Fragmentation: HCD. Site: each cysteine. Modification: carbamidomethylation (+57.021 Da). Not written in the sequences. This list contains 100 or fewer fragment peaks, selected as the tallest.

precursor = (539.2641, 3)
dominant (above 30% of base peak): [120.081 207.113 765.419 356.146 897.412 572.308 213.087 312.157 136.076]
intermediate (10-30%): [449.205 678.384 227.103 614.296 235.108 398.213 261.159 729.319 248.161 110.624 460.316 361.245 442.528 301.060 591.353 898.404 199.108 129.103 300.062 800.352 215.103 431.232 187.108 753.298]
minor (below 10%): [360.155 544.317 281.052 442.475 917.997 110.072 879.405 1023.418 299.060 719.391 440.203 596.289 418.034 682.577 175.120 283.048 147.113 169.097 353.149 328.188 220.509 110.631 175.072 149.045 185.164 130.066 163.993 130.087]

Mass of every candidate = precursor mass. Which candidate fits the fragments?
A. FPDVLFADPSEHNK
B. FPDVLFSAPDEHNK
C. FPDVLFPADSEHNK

C, that is, FPDVLFPADSEHNK. Compare the matched b and y ions: 8 for A, 7 for B and 10 for C.

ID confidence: 99%
Peaks accounted for: imm F = 120.081 | y8 = 897.412 | b5 = 572.308 | int(PDV) = 312.157 | y8++ = 449.205 | y5 = 614.296 | y3 = 398.213 | y2 = 261.159 | y6 = 729.319 | y1-H2O = 129.103 | y7 = 800.352 | b3 = 360.155 | a5 = 544.317 | imm H = 110.072 | y8-H2O = 879.405 | y8-H2O++ = 440.203 | y5-H2O = 596.289 | y1 = 147.113 | int(DVL) = 328.188 | y1-NH3 = 130.087